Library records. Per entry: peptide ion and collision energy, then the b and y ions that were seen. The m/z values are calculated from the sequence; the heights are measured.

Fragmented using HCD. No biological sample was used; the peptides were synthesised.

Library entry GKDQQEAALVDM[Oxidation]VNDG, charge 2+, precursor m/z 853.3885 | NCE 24
```text
(186.12 71) "b(2)"
(191.07 47) "y(2)"
(301.15 35) "b(3)"
(305.11 435) "y(3)"
(404.18 200) "y(4)"
(429.21 71) "b(4)"
(471.24 35) "b(9)^2+"
(520.77 35) "b(10)^2+"
(551.21 141) "y(5)"
(557.27 118) "b(5)"
(578.29 118) "b(11)^2+"
(651.80 270) "b(12)^2+"
(666.24 505) "y(6)"
(686.31 223) "b(6)"
(701.34 118) "b(13)^2+"
(757.35 353) "b(7)"
(758.36 200) "b(14)^2+"
(765.31 306) "y(7)"
(815.87 223) "b(15)^2+"
(828.38 540) "b(8)"
(878.39 270) "y(8)"
(941.47 658) "b(9)"
(949.43 141) "y(9)"
(1020.47 71) "y(10)"
(1040.54 999) "b(10)"
(1149.51 35) "y(11)"
(1155.56 188) "b(11)"
(1277.57 24) "y(12)"
(1302.60 188) "b(12)"
(1401.67 270) "b(13)"
```

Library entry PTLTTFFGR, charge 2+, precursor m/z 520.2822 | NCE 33
```text
(175.12 50) "y(1)"
(199.11 509) "b(2)"
(232.14 50) "y(2)"
(312.19 70) "b(3)"
(379.21 90) "y(3)"
(413.24 40) "b(4)"
(526.28 190) "y(4)"
(627.32 440) "y(5)"
(728.37 919) "y(6)"
(841.46 999) "y(7)"
(942.50 769) "y(8)"
```

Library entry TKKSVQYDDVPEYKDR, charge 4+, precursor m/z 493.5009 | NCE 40
```text
(175.12 490) "y(1)"
(209.62 10) "y(3)^2+"
(230.15 100) "b(2)"
(272.68 20) "b(5)^2+"
(290.15 180) "y(2)"
(291.16 100) "y(4)^2+"
(355.68 10) "y(5)^2+"
(358.24 30) "b(3)"
(404.20 699) "y(6)^2+"
(418.24 280) "y(3)"
(445.28 50) "b(4)"
(453.74 60) "y(7)^2+"
(475.75 50) "b(8)^2+"
(511.25 20) "y(8)^2+"
(533.26 120) "b(9)^2+"
(544.35 40) "b(5)"
(581.30 609) "y(4)"
(582.80 20) "b(10)^2+"
(650.30 20) "y(10)^2+"
(672.40 40) "b(6)"
(710.35 370) "y(5)"
(807.40 999) "y(6)"
(906.47 60) "y(7)"
(950.49 10) "b(8)"
(1021.49 40) "y(8)"
(1065.52 40) "b(9)"
(1136.52 30) "y(9)"
```

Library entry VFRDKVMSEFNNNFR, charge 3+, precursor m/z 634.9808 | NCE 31
```text
(175.12 220) "y(1)"
(247.14 40) "b(2)"
(322.19 160) "y(2)"
(323.69 60) "b(5)^2+"
(332.66 20) "y(5)^2+"
(373.22 440) "b(6)^2+"
(403.25 80) "b(3)"
(406.20 100) "y(6)^2+"
(436.23 220) "y(3)"
(438.74 280) "b(7)^2+"
(482.26 120) "b(8)^2+"
(518.27 140) "b(4)"
(546.78 220) "b(9)^2+"
(550.27 539) "y(4)"
(579.75 40) "y(9)^2+"
(620.31 120) "b(10)^2+"
(646.37 460) "b(5)"
(664.32 999) "y(5)"
(677.33 60) "b(11)^2+"
(734.36 40) "b(12)^2+"
(745.44 380) "b(6)"
(791.38 40) "b(13)^2+"
(811.38 959) "y(6)"
(828.90 40) "y(13)^2+"
(876.48 160) "b(7)"
(902.43 60) "y(14)^2+"
(940.43 320) "y(7)"
(963.51 40) "b(8)"
(1027.46 679) "y(8)"
(1092.55 100) "b(9)"
(1158.50 200) "y(9)"
```

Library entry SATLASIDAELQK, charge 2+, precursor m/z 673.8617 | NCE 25
```text
(147.11 110) "y(1)"
(159.08 110) "b(2)"
(260.12 390) "b(3)"
(275.17 60) "y(2)"
(373.21 200) "b(4)"
(388.26 100) "y(3)"
(444.25 200) "b(5)"
(487.76 10) "y(9)^2+"
(517.30 70) "y(4)"
(531.28 60) "b(6)"
(544.30 40) "y(10)^2+"
(588.34 130) "y(5)"
(594.83 100) "y(11)^2+"
(644.36 20) "b(7)"
(703.36 410) "y(6)"
(759.39 20) "b(8)"
(816.45 280) "y(7)"
(903.48 999) "y(8)"
(959.47 20) "b(10)"
(974.52 879) "y(9)"
(1072.55 10) "b(11)"
(1087.60 180) "y(10)"
(1188.65 60) "y(11)"
```

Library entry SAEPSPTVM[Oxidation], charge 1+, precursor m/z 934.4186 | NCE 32
```text
(159.08 60) "b(2)"
(166.05 110) "y(1)"
(265.12 240) "y(2)"
(288.12 60) "b(3)"
(366.17 50) "y(3)"
(385.17 20) "b(4)"
(463.22 999) "y(4)"
(472.20 30) "b(5)"
(550.25 70) "y(5)"
(647.31 300) "y(6)"
(670.30 20) "b(7)"
(769.37 60) "b(8)"
(776.35 10) "y(7)"
```

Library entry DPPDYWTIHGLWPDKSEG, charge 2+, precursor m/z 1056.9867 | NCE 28
```text
(213.09 100) "b(2)"
(310.14 70) "b(3)"
(420.21 90) "y(4)"
(425.17 30) "b(4)"
(588.23 40) "b(5)"
(632.29 420) "y(6)"
(789.87 50) "b(13)^2+"
(818.37 160) "y(7)"
(844.91 60) "y(14)^2+"
(950.95 130) "y(16)^2+"
(988.44 130) "b(8)"
(999.47 999) "y(17)^2+"
(1125.53 120) "y(10)"
(1238.62 50) "y(11)"
(1295.61 90) "b(11)"
(1339.66 110) "y(12)"
(1481.68 130) "b(12)"
(1525.74 100) "y(13)"
(1900.89 80) "y(16)"
```

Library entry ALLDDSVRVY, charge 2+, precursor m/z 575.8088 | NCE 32
```text
(182.08 50) "y(1)"
(185.13 390) "b(2)"
(281.15 20) "y(2)"
(298.21 30) "b(3)"
(413.24 10) "b(4)"
(437.25 70) "y(3)"
(483.75 20) "y(8)^2+"
(536.32 70) "y(4)"
(623.35 330) "y(5)"
(738.38 509) "y(6)"
(853.41 999) "y(7)"
(870.47 40) "b(8)"
(966.49 849) "y(8)"
(1079.57 20) "y(9)"
```

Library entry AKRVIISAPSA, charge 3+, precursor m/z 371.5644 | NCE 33
```text
(177.09 569) "y(2)"
(200.14 190) "b(2)"
(274.14 220) "y(3)"
(284.70 200) "b(5)^2+"
(341.24 180) "b(6)^2+"
(356.24 230) "b(3)"
(384.76 300) "b(7)^2+"
(420.28 729) "b(8)^2+"
(455.31 280) "b(4)"
(468.80 130) "b(9)^2+"
(568.39 769) "b(5)"
(681.48 430) "b(6)"
(768.51 589) "b(7)"
(839.55 999) "b(8)"
```

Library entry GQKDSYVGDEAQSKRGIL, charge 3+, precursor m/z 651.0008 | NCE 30
```text
(132.10 60) "y(1)"
(186.09 360) "b(2)"
(245.19 10) "y(2)"
(314.18 30) "b(3)"
(337.22 40) "y(6)^2+"
(401.25 50) "y(7)^2+"
(429.21 170) "b(4)"
(436.77 240) "y(8)^2+"
(458.31 90) "y(4)"
(475.71 30) "b(9)^2+"
(501.29 270) "y(9)^2+"
(516.24 60) "b(5)"
(540.24 30) "b(10)^2+"
(558.80 70) "y(10)^2+"
(586.40 90) "y(5)"
(587.31 380) "y(11)^2+"
(636.85 350) "y(12)^2+"
(673.44 350) "y(6)"
(679.30 150) "b(6)"
(718.38 210) "y(13)^2+"
(761.90 519) "y(14)^2+"
(778.37 90) "b(7)"
(801.49 240) "y(7)"
(819.41 999) "y(15)^2+"
(835.39 20) "b(8)"
(853.91 20) "b(16)^2+"
(872.53 140) "y(8)"
(883.46 819) "y(16)^2+"
(950.42 90) "b(9)"
(1001.57 110) "y(9)"
(1079.46 40) "b(10)"
(1116.60 50) "y(10)"
(1150.50 20) "b(11)"
(1173.62 260) "y(11)"
(1272.69 70) "y(12)"
```